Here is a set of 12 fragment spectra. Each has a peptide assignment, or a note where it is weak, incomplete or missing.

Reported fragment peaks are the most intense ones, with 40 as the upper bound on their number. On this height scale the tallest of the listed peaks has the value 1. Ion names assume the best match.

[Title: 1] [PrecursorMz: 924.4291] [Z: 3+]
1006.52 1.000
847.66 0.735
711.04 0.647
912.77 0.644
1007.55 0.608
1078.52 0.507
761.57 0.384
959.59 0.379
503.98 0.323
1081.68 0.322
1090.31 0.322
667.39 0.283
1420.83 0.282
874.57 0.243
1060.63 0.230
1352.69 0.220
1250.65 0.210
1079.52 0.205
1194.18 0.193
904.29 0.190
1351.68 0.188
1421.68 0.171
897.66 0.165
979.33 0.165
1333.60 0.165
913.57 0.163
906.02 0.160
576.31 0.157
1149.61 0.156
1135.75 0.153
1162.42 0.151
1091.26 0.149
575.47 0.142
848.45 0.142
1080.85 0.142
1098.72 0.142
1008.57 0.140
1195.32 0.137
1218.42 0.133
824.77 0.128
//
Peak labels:
576.31	y5
1006.52	y9
503.98	y9++
1135.75	y10
1420.83	y13
711.04	y13++
761.57	y14++
847.66	y16++
1090.31	y21++
1162.42	y23++
979.33	b10
1078.52	b11
1149.61	b12
1250.65	b13
1351.68	b14
1098.72	b22++
1060.63	b11-H2O
1333.60	b14-H2O
667.39	b14-H2O++
874.57	b18-H2O++
575.47	b12++ or b6-H2O
1007.55	y9 isotope
1079.52	b11 isotope
1421.68	y13 isotope
Rank 1: DGFEGSPSAMVATTPTSEPSFVNLSDK
Match confidence: fairly confident, 90%
Runners-up: nothing close

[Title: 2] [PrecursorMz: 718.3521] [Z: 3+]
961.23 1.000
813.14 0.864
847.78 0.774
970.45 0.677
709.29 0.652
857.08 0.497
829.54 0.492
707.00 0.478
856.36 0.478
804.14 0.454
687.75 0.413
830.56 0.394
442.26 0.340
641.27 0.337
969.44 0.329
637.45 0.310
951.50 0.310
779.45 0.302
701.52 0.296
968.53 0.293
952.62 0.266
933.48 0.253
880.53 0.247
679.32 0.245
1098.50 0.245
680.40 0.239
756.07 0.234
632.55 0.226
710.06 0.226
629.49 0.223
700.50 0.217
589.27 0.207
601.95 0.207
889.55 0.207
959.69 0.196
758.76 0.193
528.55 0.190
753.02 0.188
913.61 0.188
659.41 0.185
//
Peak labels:
779.45	y7
880.53	y8
951.50	y9
1098.50	y10
707.00	y13++
813.14	y15++
856.36	y16++
970.45	y19++
442.26	b5
528.55	b11++
601.95	b12++
637.45	b13++
687.75	b14++
968.53	b19++
933.48	y9-H2O
959.69	b19-H2O++
Rank 1: TIGGISPDSNLM[Oxidation]ATFDEGIAK
Match confidence: fairly confident, 90%
Runners-up: nothing close

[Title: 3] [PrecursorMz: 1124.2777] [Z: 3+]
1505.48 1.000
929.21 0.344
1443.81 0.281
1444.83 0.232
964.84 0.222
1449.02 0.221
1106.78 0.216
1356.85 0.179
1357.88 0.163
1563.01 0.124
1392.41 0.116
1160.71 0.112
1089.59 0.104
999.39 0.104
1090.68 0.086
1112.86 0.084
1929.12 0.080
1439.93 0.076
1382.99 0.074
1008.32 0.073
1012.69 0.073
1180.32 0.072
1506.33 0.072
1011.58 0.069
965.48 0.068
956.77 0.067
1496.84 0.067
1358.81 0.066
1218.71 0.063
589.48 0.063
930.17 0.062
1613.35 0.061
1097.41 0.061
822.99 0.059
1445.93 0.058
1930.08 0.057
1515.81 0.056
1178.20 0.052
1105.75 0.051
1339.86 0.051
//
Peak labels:
589.48	y5
1089.59	y10
1160.71	y11
1356.85	y13
1443.81	y14
956.77	y19++
929.21	b19++
964.84	b20++
1008.32	b21++
1339.86	y13-NH3
1496.84	y15-H2O
999.39	b21-H2O++
1218.71	b26-H2O++
1382.99	b29-H2O++
1090.68	y10 isotope
1357.88	y13 isotope
1444.83	y14 isotope
Rank 1: LVLM[Oxidation]GSGTITDIAGNVANLASPVAATNTIIIDTK
Match confidence: tentative, 60%
Runners-up: nothing close

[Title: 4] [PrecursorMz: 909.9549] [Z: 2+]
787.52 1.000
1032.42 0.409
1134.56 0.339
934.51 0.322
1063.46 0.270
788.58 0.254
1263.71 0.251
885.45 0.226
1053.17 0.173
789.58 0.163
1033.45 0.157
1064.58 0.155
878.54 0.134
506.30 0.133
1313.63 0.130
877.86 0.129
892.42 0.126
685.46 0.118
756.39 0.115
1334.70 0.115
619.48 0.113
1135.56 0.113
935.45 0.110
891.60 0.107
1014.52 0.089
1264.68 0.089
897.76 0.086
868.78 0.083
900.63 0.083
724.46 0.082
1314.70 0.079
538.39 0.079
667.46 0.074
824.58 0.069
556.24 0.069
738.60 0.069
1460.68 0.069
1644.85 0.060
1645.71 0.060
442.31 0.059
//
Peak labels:
506.30	y4
619.48	y5
787.52	y7
934.51	y8
1063.46	y9
1134.56	y10
1263.71	y11
1334.70	y12
724.46	y13++
556.24	b5
685.46	b6
756.39	b7
885.45	b8
1032.42	b9
1313.63	b12
1460.68	b13
1644.85	b15
538.39	b5-H2O
667.46	b6-H2O
1014.52	b9-H2O
788.58	y7 isotope
935.45	y8 isotope
1033.45	b9 isotope
1064.58	y9 isotope
1135.56	y10 isotope
1264.68	y11 isotope
1314.70	b12 isotope
1645.71	b15 isotope
Rank 1: EIELAEAEM[Oxidation]PALM[Oxidation]ALR
Match confidence: confident, 99%
Runners-up: nothing close

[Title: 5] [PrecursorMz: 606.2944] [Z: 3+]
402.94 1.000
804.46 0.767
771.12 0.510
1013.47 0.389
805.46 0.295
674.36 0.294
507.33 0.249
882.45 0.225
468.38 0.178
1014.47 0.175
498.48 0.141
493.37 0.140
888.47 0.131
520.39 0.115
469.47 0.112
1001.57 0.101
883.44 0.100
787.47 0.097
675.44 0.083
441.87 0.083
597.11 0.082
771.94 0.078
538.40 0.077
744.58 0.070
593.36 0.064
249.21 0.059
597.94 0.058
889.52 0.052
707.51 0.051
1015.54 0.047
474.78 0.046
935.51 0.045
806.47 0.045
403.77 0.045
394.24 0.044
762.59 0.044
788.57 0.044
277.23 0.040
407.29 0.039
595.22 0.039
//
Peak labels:
593.36	y5
804.46	y7
402.94	y7++
935.51	y8
468.38	y8++
771.12	y13++
277.23	b2
520.39	b4
882.45	b7
441.87	b7++
1013.47	b8
507.33	b8++
787.47	y7-NH3
498.48	b8-H2O++
249.21	a2
788.57	y7-NH3 isotope
805.46	y7 isotope
883.44	b7 isotope
1014.47	b8 isotope
Rank 1: YIDKQSFMPNFNQGK
Match confidence: fairly confident, 90%
Runners-up: nothing close

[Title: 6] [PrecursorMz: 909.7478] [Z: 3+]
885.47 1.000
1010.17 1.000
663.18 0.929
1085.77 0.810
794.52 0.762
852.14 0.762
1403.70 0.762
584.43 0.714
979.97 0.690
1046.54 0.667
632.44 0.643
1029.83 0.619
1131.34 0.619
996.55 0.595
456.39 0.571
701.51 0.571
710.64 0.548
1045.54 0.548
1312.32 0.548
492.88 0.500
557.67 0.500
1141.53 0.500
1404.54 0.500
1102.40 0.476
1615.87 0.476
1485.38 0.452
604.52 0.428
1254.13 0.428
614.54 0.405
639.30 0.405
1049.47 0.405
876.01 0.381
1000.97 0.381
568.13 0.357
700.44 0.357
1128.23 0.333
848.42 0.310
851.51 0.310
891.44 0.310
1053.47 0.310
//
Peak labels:
1141.53	y11
1403.70	y13
1615.87	y15
701.51	b7
885.47	b9
492.88	b10++
663.18	b13++
851.51	b16++
1010.17	b19++
1045.54	b20++
1254.13	b24++
456.39	b5-NH3
1404.54	y13 isotope
Rank 1: TGDKAPMAIVQLVDFDSTEANDSTDS
Match confidence: fairly confident, 90%
Runners-up: nothing close

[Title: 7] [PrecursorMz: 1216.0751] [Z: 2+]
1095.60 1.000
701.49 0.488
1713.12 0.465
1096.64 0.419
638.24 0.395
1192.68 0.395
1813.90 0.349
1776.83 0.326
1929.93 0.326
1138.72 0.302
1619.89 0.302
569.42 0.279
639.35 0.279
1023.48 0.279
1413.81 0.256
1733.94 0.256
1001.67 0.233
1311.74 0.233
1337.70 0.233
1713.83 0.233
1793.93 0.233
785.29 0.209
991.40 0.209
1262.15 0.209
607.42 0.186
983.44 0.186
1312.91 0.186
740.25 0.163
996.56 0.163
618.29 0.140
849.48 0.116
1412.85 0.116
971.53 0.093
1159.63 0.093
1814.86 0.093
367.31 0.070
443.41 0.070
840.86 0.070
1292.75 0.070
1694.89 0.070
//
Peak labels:
638.24	y5
1095.60	y9
1311.74	y11
1412.85	y12
785.29	y14++
1713.12	y16
1813.90	y17
618.29	b6
1793.93	b18
1192.68	y10-H2O
701.49	b7-H2O
1001.67	b11-H2O
1776.83	b18-NH3
443.41	a5
1096.64	y9 isotope
1312.91	y11 isotope
1814.86	y17 isotope
Rank 1: GDGQLFTGSGVTTDPNFVFNETK
Match confidence: fairly confident, 90%
Runners-up: nothing close

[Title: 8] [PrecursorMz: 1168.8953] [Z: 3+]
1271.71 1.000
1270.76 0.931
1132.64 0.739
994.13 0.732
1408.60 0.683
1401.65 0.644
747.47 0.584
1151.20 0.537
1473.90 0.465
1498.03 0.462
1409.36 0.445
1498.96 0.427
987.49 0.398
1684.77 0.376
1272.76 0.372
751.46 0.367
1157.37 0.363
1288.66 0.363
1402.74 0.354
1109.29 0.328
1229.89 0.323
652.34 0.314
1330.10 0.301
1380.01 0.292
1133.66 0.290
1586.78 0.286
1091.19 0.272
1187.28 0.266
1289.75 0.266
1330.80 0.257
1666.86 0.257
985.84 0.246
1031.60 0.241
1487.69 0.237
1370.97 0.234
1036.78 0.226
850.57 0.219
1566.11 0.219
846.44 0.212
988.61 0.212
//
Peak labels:
747.47	y7
846.44	y8
1031.60	y10
1132.64	y11
1288.66	y13
1586.78	y16
1229.89	y25++
1666.86	y33++
1109.29	b22++
1187.28	b24++
1330.10	b27++
1380.01	b28++
1408.60	b29++
1566.11	b32++
1370.97	b28-H2O++
1473.90	y15 or b30++
1133.66	y11 isotope
1289.75	y13 isotope
Rank 1: TAGHPEYGYADGIETTTGPLGQGVTNAVGMAIAER
Match confidence: fairly confident, 90%
Runners-up: nothing close

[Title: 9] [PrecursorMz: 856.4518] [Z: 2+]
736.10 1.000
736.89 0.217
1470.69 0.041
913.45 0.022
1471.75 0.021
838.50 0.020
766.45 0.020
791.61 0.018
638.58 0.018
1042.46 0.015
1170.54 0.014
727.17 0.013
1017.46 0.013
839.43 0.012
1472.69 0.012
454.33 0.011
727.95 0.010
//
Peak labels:
1470.69	y13
736.10	y13++
1471.75	y13 isotope
Rank 1: IQPPAGMHYTSQLLR
Match confidence: tentative, 60%
Runners-up: nothing close

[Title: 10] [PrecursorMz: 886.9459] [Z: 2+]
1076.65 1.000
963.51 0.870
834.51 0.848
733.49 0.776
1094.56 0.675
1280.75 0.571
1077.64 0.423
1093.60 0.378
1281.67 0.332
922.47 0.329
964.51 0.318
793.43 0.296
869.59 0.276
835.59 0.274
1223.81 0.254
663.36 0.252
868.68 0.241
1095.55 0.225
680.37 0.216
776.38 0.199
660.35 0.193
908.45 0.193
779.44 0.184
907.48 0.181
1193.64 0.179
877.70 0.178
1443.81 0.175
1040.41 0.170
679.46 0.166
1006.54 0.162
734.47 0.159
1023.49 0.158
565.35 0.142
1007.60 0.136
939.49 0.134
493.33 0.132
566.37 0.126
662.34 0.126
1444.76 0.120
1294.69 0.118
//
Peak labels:
733.49	y6
834.51	y7
963.51	y8
1076.65	y9
1223.81	y10
1280.75	y11
1443.81	y12
779.44	y13++
493.33	b4
939.49	b8
1040.41	b9
679.46	b6-H2O
680.37	b6-NH3
793.43	b7-NH3
922.47	b8-NH3
1023.49	b9-NH3
734.47	y6 isotope
835.59	y7 isotope
964.51	y8 isotope
1077.64	y9 isotope
1281.67	y11 isotope
1444.76	y12 isotope
Rank 1: TNNYGFLETPYQVVK
Match confidence: confident, 99%
Runners-up: nothing close

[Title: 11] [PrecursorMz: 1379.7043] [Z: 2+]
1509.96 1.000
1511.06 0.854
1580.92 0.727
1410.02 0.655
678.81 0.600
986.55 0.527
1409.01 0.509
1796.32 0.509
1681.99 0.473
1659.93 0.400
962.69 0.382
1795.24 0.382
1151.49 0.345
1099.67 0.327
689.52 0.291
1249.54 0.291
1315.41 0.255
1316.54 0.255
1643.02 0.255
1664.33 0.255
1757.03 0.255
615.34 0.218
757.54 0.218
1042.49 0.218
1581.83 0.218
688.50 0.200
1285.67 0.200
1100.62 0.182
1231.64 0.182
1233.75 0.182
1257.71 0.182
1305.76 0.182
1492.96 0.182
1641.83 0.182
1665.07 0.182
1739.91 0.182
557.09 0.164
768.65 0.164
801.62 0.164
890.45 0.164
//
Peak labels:
688.50	y6
801.62	y7
1099.67	y10
1409.01	y13
1509.96	y14
1580.92	y15
1681.99	y16
1795.24	y17
1249.54	b13
1659.93	b17
1492.96	y14-NH3
1665.07	y16-NH3
1231.64	b13-H2O
1641.83	b17-H2O
1757.03	b18-NH3
1100.62	y10 isotope
1511.06	y14 isotope
1581.83	y15 isotope
1796.32	y17 isotope
Rank 1: GNAESSLSSMITATPVINPSLANLQDK
Match confidence: fairly confident, 90%
Runners-up: nothing close

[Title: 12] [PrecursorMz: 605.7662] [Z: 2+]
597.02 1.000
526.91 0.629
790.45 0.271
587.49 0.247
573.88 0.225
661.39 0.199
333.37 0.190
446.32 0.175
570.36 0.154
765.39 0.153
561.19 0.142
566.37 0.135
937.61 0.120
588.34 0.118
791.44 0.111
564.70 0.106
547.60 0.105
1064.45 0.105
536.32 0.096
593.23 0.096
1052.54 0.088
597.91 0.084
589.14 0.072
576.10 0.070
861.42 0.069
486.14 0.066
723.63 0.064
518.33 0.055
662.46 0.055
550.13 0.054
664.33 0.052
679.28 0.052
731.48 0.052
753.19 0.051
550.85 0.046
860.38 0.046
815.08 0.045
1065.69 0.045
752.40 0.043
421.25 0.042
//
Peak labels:
333.37	y3
446.32	y4
661.39	y6
790.45	y7
937.61	y8
1052.54	y9
526.91	y9++
570.36	y10++
421.25	b4
550.13	b5
664.33	b6
765.39	b7
1064.45	b10
860.38	b8-H2O
861.42	b8-NH3
597.02	parent-H2O++
662.46	y6 isotope
791.44	y7 isotope
Rank 1: ASDM[Oxidation]ENTLGEK
Match confidence: confident, 99%
Runners-up: nothing close

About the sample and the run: Species listed for the study: Bathymodiolus thermophilus and Bathymodiolus azoricus. Recorded for this sample: material: gill tissue. Proteins were proteolysed with trypsin. Fragment tolerance: 0.5 m/z.